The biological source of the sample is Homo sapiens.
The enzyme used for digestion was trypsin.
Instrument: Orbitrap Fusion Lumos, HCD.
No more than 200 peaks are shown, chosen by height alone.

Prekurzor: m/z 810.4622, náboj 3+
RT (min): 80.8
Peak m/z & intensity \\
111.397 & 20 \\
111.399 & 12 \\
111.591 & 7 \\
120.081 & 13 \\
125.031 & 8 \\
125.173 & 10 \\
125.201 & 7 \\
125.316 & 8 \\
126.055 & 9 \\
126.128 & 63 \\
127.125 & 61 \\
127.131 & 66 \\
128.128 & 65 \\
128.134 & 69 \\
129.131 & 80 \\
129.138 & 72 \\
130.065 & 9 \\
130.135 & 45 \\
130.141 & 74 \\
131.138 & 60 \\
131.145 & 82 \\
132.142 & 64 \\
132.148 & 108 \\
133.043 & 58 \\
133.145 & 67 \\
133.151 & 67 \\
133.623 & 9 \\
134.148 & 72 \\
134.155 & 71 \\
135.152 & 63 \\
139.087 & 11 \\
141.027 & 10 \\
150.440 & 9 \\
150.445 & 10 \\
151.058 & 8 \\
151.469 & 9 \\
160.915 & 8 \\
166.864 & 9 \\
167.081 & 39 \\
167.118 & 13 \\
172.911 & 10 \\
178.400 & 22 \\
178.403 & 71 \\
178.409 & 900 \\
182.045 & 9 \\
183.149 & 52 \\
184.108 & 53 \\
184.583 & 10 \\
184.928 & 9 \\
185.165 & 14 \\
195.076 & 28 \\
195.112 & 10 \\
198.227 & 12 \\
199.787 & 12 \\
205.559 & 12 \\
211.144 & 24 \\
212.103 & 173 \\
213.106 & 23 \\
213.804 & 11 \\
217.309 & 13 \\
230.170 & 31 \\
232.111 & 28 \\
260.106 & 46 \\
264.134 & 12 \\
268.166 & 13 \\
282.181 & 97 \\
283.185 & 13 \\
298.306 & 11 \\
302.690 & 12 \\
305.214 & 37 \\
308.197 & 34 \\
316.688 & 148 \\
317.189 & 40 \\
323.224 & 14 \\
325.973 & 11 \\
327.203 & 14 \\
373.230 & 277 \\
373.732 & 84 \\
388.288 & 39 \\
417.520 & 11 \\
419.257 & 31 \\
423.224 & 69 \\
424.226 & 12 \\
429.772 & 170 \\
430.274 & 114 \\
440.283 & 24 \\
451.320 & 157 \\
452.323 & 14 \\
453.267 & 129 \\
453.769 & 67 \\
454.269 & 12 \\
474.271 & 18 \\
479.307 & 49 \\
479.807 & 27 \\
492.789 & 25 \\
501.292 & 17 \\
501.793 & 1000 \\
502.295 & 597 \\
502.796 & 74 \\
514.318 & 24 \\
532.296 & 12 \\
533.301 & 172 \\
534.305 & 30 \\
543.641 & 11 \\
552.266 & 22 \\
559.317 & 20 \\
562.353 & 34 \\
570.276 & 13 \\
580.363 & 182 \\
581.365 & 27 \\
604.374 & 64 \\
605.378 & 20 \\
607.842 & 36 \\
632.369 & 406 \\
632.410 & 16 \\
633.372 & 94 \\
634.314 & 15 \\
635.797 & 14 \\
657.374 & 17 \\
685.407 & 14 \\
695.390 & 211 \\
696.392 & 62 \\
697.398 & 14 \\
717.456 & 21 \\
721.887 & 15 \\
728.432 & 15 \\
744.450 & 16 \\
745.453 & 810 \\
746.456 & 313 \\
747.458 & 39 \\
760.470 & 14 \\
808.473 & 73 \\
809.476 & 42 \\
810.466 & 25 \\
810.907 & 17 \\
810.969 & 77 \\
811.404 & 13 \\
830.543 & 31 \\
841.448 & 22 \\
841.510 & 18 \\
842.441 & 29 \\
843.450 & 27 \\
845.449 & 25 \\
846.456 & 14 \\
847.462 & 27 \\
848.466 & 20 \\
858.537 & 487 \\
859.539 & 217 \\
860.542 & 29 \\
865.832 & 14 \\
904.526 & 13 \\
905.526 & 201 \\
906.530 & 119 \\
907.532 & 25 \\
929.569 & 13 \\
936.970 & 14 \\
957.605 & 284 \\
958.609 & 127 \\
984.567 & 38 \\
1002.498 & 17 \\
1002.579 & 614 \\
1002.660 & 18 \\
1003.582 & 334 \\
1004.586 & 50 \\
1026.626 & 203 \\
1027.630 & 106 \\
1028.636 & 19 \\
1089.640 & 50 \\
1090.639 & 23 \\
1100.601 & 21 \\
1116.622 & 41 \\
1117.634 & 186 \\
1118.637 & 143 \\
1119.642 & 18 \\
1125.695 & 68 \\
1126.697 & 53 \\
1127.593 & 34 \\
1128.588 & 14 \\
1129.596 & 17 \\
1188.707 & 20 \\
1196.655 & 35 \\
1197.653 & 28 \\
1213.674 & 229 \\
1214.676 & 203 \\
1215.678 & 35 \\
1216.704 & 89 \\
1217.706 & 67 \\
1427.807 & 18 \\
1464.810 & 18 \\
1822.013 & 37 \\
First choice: (tmtpro)-NNVLIVC(cam)VPNPPIDEK(tmtpro)
Match confidence: confident, 99%
Chemical formula: C96[13C]14H183N23[15N]4O31S | Calculated mass: 2428.3645 Da | Precursor mass error: +0.1 ppm | Bond coverage: 15 of 15 | Source protein: Nuclear pore complex protein Nup50 (NUP50, Q9UKX7) | Organism: Homo sapiens
Peak labels: 126.13 = tag reporter | 127.13 = tag reporter | 127.13 = tag reporter | 128.13 = tag reporter | 128.13 = tag reporter | 129.13 = tag reporter | 129.14 = tag reporter | 130.14 = tag reporter | 130.14 = tag reporter | 131.14 = tag reporter | 131.15 = tag reporter | 132.14 = tag reporter | 132.15 = tag reporter | 133.04 = Imm-C(cam) | 133.15 = tag reporter | 133.15 = tag reporter | 134.15 = tag reporter | 134.16 = tag reporter | 135.15 = tag reporter | 167.12 = int(PP-CO) | 183.15 = int(PI-CO) | 184.11 = int(PN-CO) | 195.11 = int(PP) | 211.14 = int(PI) | 212.10 = int(PN) | 213.11 = int(PN) M+1 | 232.11 = int(VC(cam)-CO) | 260.11 = int(VC(cam)) | 305.21 = tag ion | 308.20 = int(PPI) | 327.20 = int(NVL) | 419.26 = b1 | 423.22 = int(PPID) | 424.23 = int(PPID) M+1 | 451.32 = y1 | 452.32 = y1 M+1 | 453.27 = y5^2+ | 453.77 = y5^2+ M+1 | 454.27 = y5^2+ M+2 | 492.79 = y6-H2O^2+ | 501.79 = y6^2+ | 502.30 = y6^2+ M+1 | 502.80 = y6^2+ M+2 | 533.30 = b2 | 534.31 = b2 M+1 | 552.27 = int(PPIDE) | 562.35 = y2-H2O | 580.36 = y2 | 581.37 = y2 M+1 | 604.37 = a3 | 605.38 = a3 M+1 | 632.37 = b3 | 633.37 = b3 M+1 | 695.39 = y3 | 696.39 = y3 M+1 | 697.40 = y3 M+2 | 717.46 = a4 | 728.43 = b4-NH3 | 745.45 = b4 | 746.46 = b4 M+1 | 747.46 = b4 M+2 | 808.47 = y4 | 809.48 = y4 M+1 | 810.47 = precursor^3+ | 830.54 = a5 | 841.51 = b5-NH3 | 858.54 = b5 | 859.54 = b5 M+1 | 860.54 = b5 M+2 | 905.53 = y5 | 906.53 = y5 M+1 | 907.53 = y5 M+2 | 957.61 = b6 | 958.61 = b6 M+1 | 984.57 = y6-H2O | 1002.58 = y6 | 1003.58 = y6 M+1 | 1004.59 = y6 M+2 | 1089.64 = a7 | 1090.64 = a7 M+1 | 1100.60 = b7-NH3 | 1116.62 = y7 | 1117.63 = b7 | 1118.64 = b7 M+1 | 1119.64 = b7 M+2 | 1188.71 = a8 | 1196.66 = y8-NH3 | 1197.65 = y8-NH3 M+1 | 1213.67 = y8 | 1214.68 = y8 M+1 | 1215.68 = y8 M+2 | 1216.70 = b8 | 1217.71 = b8 M+1 | 1427.81 = b10